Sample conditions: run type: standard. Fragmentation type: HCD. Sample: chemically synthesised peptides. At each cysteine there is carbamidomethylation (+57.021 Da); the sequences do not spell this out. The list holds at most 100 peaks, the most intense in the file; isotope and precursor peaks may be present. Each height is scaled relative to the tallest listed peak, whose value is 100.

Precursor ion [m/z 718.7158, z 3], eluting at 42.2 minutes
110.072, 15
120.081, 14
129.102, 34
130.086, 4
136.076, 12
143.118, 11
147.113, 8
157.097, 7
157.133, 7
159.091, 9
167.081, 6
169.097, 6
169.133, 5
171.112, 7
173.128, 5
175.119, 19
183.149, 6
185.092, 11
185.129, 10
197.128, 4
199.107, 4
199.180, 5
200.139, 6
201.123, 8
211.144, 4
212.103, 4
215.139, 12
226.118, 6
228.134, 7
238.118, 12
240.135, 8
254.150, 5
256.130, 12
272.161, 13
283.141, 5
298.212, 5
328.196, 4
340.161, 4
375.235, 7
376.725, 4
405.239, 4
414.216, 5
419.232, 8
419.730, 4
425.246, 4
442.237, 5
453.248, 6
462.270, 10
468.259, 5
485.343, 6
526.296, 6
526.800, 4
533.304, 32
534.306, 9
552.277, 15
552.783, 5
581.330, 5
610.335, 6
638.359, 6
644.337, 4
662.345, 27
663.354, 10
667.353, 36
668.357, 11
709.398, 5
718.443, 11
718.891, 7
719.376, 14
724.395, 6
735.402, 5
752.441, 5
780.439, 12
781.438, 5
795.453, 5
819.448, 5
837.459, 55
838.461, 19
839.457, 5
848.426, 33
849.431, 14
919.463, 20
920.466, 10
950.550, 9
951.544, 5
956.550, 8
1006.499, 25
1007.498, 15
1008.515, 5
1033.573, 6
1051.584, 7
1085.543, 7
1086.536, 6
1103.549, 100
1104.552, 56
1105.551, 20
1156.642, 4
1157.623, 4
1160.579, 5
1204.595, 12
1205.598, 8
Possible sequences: {"AGAKGGPAGLGLTPSAWEASSLR": 0.99}
Formula: C94H152N28O30
Monoisotopic mass: 2153.1229 Da
Intensity explained: 74%
Bonds covered: 16 of 22
Peaks accounted for:
m/z 143.118: internal GL-CO
m/z 157.097: internal PS-CO
m/z 159.091: imm. W
m/z 167.081: internal PS-H2O
m/z 169.097: internal PA
m/z 171.112: internal GL
m/z 173.128: internal SL-CO
m/z 175.119: y1
m/z 185.092: internal PS
m/z 197.128: internal LT-H2O
m/z 199.107: internal TP
m/z 200.139: internal AK
m/z 201.123: internal SL
m/z 212.103: internal GGP
m/z 215.139: internal LT
m/z 226.118: internal GPA
m/z 228.134: internal GLG
m/z 238.118: internal PSA-H2O
m/z 254.150: internal GLT-H2O
m/z 256.130: internal PSA
m/z 272.161: internal GLT
m/z 283.141: internal GGPA
m/z 328.196: b4
m/z 375.235: y3
m/z 419.232: b11²⁺
m/z 442.237: b6
m/z 462.270: y4
m/z 526.296: b13²⁺
m/z 526.800: b13²⁺ M+1
m/z 533.304: y5
m/z 534.306: y5 M+1
m/z 552.277: y10²⁺
m/z 552.783: y10²⁺ M+1
m/z 610.335: b8
m/z 644.337: y6-H2O
m/z 662.345: y6
m/z 663.354: y6 M+1
m/z 667.353: b9
m/z 668.357: b9 M+1
m/z 752.441: a10
m/z 780.439: b10
m/z 781.438: b10 M+1
m/z 819.448: b11-H2O
m/z 837.459: b11
m/z 838.461: b11 M+1
m/z 848.426: y7
m/z 849.431: y7 M+1
m/z 919.463: y8
m/z 920.466: y8 M+1
m/z 950.550: b12
m/z 1006.499: y9
m/z 1007.498: y9 M+1
m/z 1033.573: b13-H2O
m/z 1051.584: b13
m/z 1085.543: y10-H2O
m/z 1103.549: y10
m/z 1104.552: y10 M+1
m/z 1105.551: y10 M+2
m/z 1204.595: y11
m/z 1205.598: y11 M+1